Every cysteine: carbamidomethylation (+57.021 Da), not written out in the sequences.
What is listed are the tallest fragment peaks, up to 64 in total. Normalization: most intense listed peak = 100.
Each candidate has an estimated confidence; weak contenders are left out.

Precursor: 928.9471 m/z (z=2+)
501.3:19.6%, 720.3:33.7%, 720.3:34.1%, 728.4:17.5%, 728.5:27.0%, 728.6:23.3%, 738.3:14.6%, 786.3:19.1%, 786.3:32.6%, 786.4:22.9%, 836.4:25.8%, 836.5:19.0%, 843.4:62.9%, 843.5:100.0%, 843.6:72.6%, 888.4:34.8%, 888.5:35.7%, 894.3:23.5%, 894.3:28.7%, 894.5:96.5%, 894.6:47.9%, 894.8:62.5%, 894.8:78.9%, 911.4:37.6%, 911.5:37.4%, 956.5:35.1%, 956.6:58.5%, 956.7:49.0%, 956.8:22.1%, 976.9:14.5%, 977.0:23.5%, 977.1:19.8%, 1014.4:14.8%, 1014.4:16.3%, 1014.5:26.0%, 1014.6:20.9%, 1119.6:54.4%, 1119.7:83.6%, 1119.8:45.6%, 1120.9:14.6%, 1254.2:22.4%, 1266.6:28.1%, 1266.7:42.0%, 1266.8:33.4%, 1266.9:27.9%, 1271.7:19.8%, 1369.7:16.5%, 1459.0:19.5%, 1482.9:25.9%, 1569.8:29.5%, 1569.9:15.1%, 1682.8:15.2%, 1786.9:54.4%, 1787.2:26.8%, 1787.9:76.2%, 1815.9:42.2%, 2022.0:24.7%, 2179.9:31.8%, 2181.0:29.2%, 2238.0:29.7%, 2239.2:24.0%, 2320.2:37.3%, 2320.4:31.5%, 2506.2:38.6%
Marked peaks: y6 = 728.5, y7 +D = 843.5, y8 +L = 956.6, y9 +Y = 1119.7, y10 +F = 1266.7, y12 +DT = 1482.9, b6 = 738.3, b8 +YL = 1014.5, b13 = 1569.8, b14 +L = 1682.8, b6-18 = 720.3
Proposed sequence: DMQDTFYLDNNLVLR
Confidence in the match: very likely
PTMs: none | Formula: C81H125N21O27S | Error: +1.2 ppm | Share of listed intensity explained: 20% | From protein: Phenylalanine--tRNA ligase alpha subunit (pheS, Q6MT17) | Protein positions: 154-168 | Observed mass: 1855.880 Da

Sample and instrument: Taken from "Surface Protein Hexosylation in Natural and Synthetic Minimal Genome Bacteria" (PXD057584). Species in the dataset: Mycoplasmoides genitalium G37 and Mycoplasma mycoides subsp. capri str. GM12. Stationary-phase cells grown in SP4 with maltose, PBS-washed, osmotically lysed, membranes pelleted at 36,000 x g; Rapigest, reduction/alkylation, trypsin/Lys-C digest, C18 cleanup; nanoLC C18 on Orbitrap Velos Pro, top-18 CID DDA. Sample conditions: strain: JCVI-Syn3A; material: membrane-enriched cell fraction; genotype: synthetic minimal genome; medium: SP4 medium with 3 mg/mL maltose; time: stationary phase; extract: trypsin/Lys-C digest, C18 cleanup. Enzyme: trypsin. The spectra were recorded on LTQ Orbitrap Velos Pro. Low-resolution MS/MS; allow 0.5 m/z on fragment masses.